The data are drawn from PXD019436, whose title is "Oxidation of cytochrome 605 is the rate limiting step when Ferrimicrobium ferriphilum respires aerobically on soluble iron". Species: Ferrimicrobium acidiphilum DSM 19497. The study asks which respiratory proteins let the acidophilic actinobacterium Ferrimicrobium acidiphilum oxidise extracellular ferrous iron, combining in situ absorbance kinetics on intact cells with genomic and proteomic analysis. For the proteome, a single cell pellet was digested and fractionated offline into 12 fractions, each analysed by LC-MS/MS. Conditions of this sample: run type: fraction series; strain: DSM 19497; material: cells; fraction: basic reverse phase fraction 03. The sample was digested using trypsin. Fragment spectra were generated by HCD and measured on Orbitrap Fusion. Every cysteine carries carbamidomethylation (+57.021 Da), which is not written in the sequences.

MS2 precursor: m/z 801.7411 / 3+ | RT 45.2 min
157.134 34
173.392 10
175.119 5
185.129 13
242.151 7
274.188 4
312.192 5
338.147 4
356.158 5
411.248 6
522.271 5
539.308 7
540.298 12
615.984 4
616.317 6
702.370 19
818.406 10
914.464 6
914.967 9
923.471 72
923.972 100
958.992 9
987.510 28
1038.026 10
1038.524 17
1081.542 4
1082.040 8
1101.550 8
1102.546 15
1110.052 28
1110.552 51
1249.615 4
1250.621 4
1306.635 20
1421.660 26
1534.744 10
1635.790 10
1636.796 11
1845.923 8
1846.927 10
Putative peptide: AIGSTGAPLTIDGFDWVYQHVR
How sure: confident, 99%
PTMs: none
Molecular formula: C110H163N29O32
Matched intensity: 91%
Bonds covered: 17 of 21
Taxon: Ferrimicrobium acidiphilum
Observed mass: 2402.201 Da
Annotated peaks: a2 157.134; y1 175.119; b2 185.129; b3 242.151; y2 274.188; int. PLT 312.192; y3 411.248; y4 539.308; y5 702.370; y13(2+) 818.406; y15-18(2+) 914.464; y15-18(2+)+i 914.967; y15(2+) 923.471; y15(2+)+i 923.972; y16(2+) 958.992; y7 987.510; y18(2+) 1038.026; y18(2+)+i 1038.524; y19(2+) 1081.542; y19(2+)+i 1082.040; y8 1102.546; y20(2+) 1110.052; y20(2+)+i 1110.552; y9 1249.615; y9+i 1250.621; y10 1306.635; y11 1421.660; y12 1534.744; y13 1635.790; y13+i 1636.796; y15 1845.923; y15+i 1846.927